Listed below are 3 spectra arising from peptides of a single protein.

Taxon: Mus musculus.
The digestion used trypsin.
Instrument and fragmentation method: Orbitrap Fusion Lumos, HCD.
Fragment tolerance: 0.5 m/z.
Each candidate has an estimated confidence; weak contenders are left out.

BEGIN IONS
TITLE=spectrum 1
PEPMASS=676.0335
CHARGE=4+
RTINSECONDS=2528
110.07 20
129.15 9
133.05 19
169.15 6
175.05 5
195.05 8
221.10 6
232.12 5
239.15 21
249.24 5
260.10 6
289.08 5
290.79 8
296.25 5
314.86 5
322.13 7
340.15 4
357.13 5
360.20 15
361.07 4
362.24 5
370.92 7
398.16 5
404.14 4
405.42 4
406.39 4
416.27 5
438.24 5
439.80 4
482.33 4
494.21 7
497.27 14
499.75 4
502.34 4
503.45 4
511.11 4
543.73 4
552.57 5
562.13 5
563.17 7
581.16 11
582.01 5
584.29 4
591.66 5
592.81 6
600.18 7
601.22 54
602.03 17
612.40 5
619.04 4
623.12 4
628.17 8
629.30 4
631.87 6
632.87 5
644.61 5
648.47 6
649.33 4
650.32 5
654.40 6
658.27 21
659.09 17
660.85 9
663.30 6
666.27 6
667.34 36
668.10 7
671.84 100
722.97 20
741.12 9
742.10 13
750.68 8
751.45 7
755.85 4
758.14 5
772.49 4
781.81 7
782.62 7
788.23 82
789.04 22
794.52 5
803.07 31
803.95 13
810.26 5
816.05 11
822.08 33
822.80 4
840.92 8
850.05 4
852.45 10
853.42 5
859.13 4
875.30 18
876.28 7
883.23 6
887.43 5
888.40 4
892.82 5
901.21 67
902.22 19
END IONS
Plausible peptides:
#1 HTTPGSC(+57.02)C(+57.02)PVC(+57.02)KDPTQSC(+57.02)MHQGR | very strong
Explained peaks: 110.07 = immonium H | 175.05 = y1 | 232.12 = y2 | 239.15 = b2 | 340.15 = b3 | 360.20 = y3 | 361.07 = y3 isotope | 494.21 = b5 | 497.27 = y4 | 581.16 = b6 | 582.01 = b6 isotope | 601.22 = y15³⁺ or y10²⁺ | 628.17 = y5 | 671.84 = parent-H2O⁴⁺ | 722.97 = y12²⁺ | 741.12 = b7 | 788.23 = y6 | 789.04 = y6 isotope | 803.07 = y13²⁺ | 822.08 = y21³⁺ | 840.92 = b15-H2O²⁺ | 852.45 = y14²⁺ | 875.30 = y7 | 876.28 = y7 isotope | 901.21 = b8 or y15²⁺

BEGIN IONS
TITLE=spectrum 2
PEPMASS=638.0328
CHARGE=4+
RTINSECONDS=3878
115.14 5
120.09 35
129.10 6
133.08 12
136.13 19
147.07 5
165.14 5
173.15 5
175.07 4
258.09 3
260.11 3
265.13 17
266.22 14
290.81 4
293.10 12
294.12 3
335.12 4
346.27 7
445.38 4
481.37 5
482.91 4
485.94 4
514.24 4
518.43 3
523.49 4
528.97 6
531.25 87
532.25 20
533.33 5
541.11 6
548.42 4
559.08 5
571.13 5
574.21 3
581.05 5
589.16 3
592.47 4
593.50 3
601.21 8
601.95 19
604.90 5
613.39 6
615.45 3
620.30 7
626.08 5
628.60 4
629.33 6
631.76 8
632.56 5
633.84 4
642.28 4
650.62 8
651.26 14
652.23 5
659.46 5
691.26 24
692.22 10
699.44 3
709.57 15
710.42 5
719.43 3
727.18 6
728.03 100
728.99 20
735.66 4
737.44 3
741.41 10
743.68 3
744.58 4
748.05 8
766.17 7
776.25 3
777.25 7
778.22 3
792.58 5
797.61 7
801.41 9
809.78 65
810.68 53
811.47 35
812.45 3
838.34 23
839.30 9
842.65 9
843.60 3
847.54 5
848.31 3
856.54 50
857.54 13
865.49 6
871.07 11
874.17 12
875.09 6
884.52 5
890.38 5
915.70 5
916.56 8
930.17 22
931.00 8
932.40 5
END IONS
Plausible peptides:
#1 KPC(+57.02)PPAPC(+57.02)AHPSPGPC(+57.02)FC(+57.02)PVC(+57.02)R | very strong
Explained peaks: 120.09 = immonium F | 175.07 = y1 | 335.12 = y2 | 531.25 = y4 | 532.25 = y4 isotope | 650.62 = b12²⁺ | 651.26 = b6 | 652.23 = b6 isotope | 691.26 = y5 | 692.22 = y5 isotope | 728.03 = b14²⁺ | 838.34 = y6 | 839.30 = y6 isotope | 856.54 = b16²⁺ | 930.17 = b17²⁺

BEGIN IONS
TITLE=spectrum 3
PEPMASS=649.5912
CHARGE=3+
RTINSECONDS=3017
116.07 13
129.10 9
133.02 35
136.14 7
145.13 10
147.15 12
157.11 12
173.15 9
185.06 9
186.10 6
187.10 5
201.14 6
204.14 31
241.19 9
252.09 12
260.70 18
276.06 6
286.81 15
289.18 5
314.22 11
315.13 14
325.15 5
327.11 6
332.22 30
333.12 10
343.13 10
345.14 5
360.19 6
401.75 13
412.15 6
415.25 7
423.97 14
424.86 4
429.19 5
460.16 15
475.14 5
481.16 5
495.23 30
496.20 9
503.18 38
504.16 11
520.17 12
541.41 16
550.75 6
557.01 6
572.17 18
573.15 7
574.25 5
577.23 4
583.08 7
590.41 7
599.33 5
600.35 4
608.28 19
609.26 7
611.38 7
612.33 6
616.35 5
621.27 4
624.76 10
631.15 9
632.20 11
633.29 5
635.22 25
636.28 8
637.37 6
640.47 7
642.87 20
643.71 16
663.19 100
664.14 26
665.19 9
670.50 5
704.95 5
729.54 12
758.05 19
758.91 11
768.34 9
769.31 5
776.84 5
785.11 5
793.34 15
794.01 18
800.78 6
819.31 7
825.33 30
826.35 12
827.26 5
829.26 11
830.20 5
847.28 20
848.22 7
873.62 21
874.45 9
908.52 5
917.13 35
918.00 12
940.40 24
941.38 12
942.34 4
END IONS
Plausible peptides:
#1 RDAC(+57.02)C(+57.02)PSC(+57.02)DGC(+57.02)LYQGK | very strong
Explained peaks: 129.10 = a1 or y1-H2O | 136.14 = immonium Y | 147.15 = y1 | 204.14 = y2 | 252.09 = b4²⁺ | 315.13 = a3 or y3-NH3 | 325.15 = b3-H2O | 332.22 = y3 | 343.13 = b3 | 495.23 = y4 | 496.20 = y4 isotope | 503.18 = b4 | 550.75 = y9²⁺ | 608.28 = y5 | 609.26 = y5 isotope | 635.22 = a5 | 642.87 = y11²⁺ | 663.19 = b5 | 664.14 = b5 isotope | 768.34 = y6 | 769.31 = y6 isotope | 825.33 = y7 | 826.35 = y7 isotope | 829.26 = b7-H2O or y14-H2O²⁺ | 847.28 = b7 | 848.22 = b7 isotope | 940.40 = y8 | 941.38 = y8 isotope

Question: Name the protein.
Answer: Kielin/chordin-like protein (Kcp, Q3U492).